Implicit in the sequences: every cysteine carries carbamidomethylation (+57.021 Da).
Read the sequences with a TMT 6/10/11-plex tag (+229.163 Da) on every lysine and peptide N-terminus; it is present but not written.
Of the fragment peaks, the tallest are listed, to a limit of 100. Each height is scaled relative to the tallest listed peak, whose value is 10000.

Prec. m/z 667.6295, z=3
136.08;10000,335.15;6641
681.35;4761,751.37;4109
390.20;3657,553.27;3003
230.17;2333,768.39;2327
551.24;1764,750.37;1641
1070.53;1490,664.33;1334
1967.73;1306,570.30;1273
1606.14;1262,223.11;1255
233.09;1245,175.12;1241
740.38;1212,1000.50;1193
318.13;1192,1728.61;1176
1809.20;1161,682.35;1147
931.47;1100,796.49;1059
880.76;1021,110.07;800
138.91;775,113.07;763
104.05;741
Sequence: CYQSYSTMSITDCR
Confidence: 0.99
Also possible: -
Mods: only the fixed ones
Precursor mass error: +1.3 ppm
Matched intensity: 76%
Protein: Ribonuclease pancreatic (RNASE1, P61823)
Protein's organism: Bos taurus
Neutral mass: 1999.867 Da
Termini: one end was not made by the enzyme
Order not fixed by the main ion series: S6-M8, T11-D12
Matched peaks: {"y1": 175.12, "y2": 335.15, "y4": 551.24, "y5": 664.33, "y6": 751.37, "y9": 1070.53, "b1": 390.20, "b2": 553.27, "b3": 681.35, "b4": 768.39, "b5": 931.47, "y2-NH3": 318.13, "b4-H2O": 750.37, "b6-H2O": 1000.50, "a4": 740.38, "imm(M)": 104.05, "imm(Y)": 136.08, "b3 M+1": 682.35}

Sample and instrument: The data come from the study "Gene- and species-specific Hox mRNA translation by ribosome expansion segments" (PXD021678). The analysed material came from Mus musculus. Conditions of this sample: strain: FVB; material: embryo lysate; time: embryonic day 11.5; extract: 4xS1m aptamer RNA pulldown, RNase A eluate. The sample was digested using trypsin. Fragmentation was carried out by HCD, with LTQ Orbitrap Elite as the instrument. The fragment scans are low resolution (about ±0.5 m/z).